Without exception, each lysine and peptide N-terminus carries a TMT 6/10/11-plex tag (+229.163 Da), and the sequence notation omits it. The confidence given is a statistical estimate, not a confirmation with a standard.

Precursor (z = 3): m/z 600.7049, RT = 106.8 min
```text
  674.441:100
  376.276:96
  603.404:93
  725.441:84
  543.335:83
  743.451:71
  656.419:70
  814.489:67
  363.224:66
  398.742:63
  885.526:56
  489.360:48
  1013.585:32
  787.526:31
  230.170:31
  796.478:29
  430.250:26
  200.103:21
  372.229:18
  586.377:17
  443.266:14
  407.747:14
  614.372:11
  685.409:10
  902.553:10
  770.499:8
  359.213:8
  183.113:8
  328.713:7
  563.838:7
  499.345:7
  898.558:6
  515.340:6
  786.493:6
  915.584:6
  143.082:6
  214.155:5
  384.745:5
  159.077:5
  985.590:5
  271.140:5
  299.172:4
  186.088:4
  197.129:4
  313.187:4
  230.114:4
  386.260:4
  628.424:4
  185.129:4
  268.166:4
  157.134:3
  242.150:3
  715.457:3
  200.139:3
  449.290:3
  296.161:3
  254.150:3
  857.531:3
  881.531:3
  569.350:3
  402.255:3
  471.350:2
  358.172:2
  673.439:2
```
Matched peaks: 376.276 [y1 +K], 489.360 [y2 +L], 603.404 [y3 +N], 674.441 [y4 +A], 787.526 [y5 +L], 915.584 [y6 +Q], 359.213 [b1 +E], 430.250 [b2 +A], 543.335 [b3 +L], 656.419 [b4 +L], 743.451 [b5 +S], 814.489 [b6 +A], 885.526 [b7 +A], 1013.585 [b8 +Q], 471.350 [y2-H2O], 586.377 [y3-NH3], 770.499 [y5-NH3], 898.558 [y6-NH3], 563.838 [y9-H2O^2], 725.441 [b5-H2O], 796.478 [b6-H2O], 402.255 [a2], 515.340 [a3], 628.424 [a4], 715.457 [a5], 786.493 [a6], 857.531 [a7], 985.590 [a8], 143.082 [int. AA], 157.134 [int. AL-CO], 159.077 [int. SA], 185.129 [int. AL], 186.088 [int. AN], 200.103 [int. AQ], 214.155 [int. QL-CO], 230.114 [int. SAA], 242.150 [int. QL], 271.140 [int. AAQ], 299.172 [int. LAN], 313.187 [int. AQL], 358.172 [int. SAAQ], 230.170 [whole tag]
ID: EALLSAAQLANLK
Match confidence: 0.99
Other contenders: none in contention
Modifications: only the fixed ones | Calculated monoisotopic mass: 1799.0922 Da | Cleavages seen: 12 of 12 | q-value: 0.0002 | Neutral mass: 1799.093 Da | Order taken from the database: none

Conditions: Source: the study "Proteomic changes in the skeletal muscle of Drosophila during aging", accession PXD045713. The sample was taken from Drosophila melanogaster. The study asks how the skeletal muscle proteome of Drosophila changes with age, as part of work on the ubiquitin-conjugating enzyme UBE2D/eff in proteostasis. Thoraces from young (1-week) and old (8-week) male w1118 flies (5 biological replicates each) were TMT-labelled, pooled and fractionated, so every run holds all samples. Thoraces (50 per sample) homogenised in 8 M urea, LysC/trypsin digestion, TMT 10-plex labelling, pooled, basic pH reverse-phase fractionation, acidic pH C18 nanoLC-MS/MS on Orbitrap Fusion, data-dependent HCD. The sample: run type: fraction series; strain: w1118; material: thorax (skeletal muscle), male; mixed conditions: age 1 week and 8 weeks; fraction: 10. The peptides result from digestion with trypsin. These are HCD spectra acquired on Orbitrap Fusion.